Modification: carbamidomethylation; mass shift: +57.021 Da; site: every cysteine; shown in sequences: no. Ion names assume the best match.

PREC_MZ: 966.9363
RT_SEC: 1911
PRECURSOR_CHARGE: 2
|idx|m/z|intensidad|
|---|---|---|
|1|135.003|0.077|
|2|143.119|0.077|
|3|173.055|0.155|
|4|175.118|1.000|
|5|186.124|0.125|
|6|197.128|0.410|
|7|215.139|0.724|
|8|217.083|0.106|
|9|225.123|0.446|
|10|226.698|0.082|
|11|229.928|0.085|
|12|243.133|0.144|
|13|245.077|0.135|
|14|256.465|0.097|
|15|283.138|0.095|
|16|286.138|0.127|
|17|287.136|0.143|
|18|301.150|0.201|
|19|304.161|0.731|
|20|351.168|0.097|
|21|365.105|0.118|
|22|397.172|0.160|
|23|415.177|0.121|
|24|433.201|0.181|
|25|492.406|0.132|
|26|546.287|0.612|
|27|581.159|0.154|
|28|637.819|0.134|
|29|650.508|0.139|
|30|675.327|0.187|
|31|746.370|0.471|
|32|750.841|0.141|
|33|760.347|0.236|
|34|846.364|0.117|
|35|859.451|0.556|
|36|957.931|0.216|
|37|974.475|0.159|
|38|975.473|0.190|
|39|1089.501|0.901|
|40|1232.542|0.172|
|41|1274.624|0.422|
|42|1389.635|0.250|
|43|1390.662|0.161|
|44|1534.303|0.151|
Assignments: 175.118: y1; 1089.501: y9; 304.161: y2; 215.139: a2; 546.287: y4; 859.451: y7; 746.370: y6; 225.123: b2-H2O; 1274.624: y11; 1389.635: y12; 957.931: prec-H2O++; 301.150: internal DGK; 975.473: y8 iso1; 675.327: y5; 433.201: y3; 397.172: b4-H2O; 974.475: y8; 173.055: internal GD; 243.133: b2; 287.136: y2-NH3; 750.841: b14++; 245.077: internal DE; 637.819: y11++; 286.138: internal LGD; 186.124: internal GK; 415.177: b4; 217.083: internal DE-CO
Proposed peptide: ELGDEDGKDDLAELEER
Match confidence: very high
Explained intensity: 78%
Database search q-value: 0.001
Observed mass: 1931.858 Da

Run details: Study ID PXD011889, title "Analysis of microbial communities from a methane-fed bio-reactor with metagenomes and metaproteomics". Urea lysis with sonication, reduction/alkylation, two-step trypsin digestion, high-pH reverse-phase fractionation pooled into four fractions; nanoLC (EASY-nLC 1000) C18 gradient, NSI, Q Exactive Plus data-dependent MS/MS (top 20). Recorded for this sample: organism: bioreactor microbial community (Methylocystis, Pseudoxanthomonas, Meiothermus); treatment: methane with selenate as electron acceptor. The sample was digested using trypsin. Recorded with HCD fragmentation (instrument: Q Exactive Plus).